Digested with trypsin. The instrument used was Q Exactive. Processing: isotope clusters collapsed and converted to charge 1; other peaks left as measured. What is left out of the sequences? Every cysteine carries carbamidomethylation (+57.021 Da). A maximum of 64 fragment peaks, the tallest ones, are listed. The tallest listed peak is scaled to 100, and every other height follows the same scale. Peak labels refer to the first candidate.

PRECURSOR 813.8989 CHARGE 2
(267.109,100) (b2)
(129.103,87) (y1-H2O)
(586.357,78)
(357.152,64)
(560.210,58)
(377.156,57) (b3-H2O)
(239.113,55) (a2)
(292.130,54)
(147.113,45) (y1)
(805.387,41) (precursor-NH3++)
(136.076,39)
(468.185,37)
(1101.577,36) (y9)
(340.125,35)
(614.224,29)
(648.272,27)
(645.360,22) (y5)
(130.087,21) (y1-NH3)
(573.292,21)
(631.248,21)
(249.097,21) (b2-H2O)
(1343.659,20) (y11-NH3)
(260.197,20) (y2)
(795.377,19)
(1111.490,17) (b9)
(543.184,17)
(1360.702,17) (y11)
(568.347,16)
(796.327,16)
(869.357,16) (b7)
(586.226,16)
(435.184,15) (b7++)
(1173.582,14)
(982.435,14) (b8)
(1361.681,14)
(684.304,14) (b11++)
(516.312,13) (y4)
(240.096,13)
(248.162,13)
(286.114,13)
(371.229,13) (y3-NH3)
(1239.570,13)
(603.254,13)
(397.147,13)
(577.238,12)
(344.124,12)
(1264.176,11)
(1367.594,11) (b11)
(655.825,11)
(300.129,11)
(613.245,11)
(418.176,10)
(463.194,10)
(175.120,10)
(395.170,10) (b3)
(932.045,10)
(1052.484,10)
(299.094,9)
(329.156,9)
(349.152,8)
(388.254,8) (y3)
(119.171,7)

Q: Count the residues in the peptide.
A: It contains 13 residues.

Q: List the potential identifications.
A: {"HEQMTNQLEQQLK": "secure, 99%"}

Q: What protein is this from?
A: Septin (NEMVEDRAFT_v1g172695, A7SP25), residues 359 to 371.

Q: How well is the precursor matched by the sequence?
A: +0.1 ppm, based on a calculated m/z of 813.8989.